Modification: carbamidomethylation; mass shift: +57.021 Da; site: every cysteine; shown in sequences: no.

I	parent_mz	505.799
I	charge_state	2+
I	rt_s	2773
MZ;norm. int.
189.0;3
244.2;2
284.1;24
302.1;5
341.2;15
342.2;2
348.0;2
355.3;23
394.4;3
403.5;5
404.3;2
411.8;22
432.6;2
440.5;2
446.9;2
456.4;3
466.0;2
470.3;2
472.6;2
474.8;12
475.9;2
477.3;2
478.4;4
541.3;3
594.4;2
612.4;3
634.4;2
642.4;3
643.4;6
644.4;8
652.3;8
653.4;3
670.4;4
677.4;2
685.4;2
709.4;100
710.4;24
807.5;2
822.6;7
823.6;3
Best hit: TSIPASIPPK
Confidence: 99%
Runners-up: nothing close
Mods: none
Chemical formula: C46H79N11O14
Theoretical neutral mass: 1009.5808 Da
Matched intensity: 78%
Bond coverage: 6 of 9
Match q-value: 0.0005
Protein: Dihydrolipoamide acetyltransferase (aceF, Q600F2)
Position in protein: 64-73
Taxon: Mesomycoplasma hyopneumoniae
Residues the ladder does not order: T1-S2, S6-I7, P9-K10
Assigned peaks:
709.4: y7
284.1: b3-H2O
710.4: y7 isotope
355.3: y7^2+
411.8: y8^2+
341.2: y3
652.3: b7-H2O
822.6: y8
302.1: b3
670.4: b7
189.0: b2
823.6: y8 isotope
541.3: y5
612.4: y6
642.4: a7
470.3: b5
244.2: y2
594.4: y6-H2O

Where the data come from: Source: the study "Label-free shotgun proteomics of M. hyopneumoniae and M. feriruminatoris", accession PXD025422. Organisms in this study: Mesomycoplasma hyopneumoniae 232 and Mycoplasma feriruminatoris. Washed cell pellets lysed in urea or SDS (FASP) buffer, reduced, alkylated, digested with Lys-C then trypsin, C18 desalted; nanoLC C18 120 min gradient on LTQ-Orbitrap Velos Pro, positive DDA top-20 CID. Sample conditions: strain: 232; material: cells; medium: Hayflick medium without glucose with 0.5% sodium pyruvate; time: 48 h growth. Digestion of the proteins employed trypsin. The fragmentation method was CID, and the measurements were made on LTQ Orbitrap Velos. Fragments were measured at unit resolution, so match them within 0.5 m/z.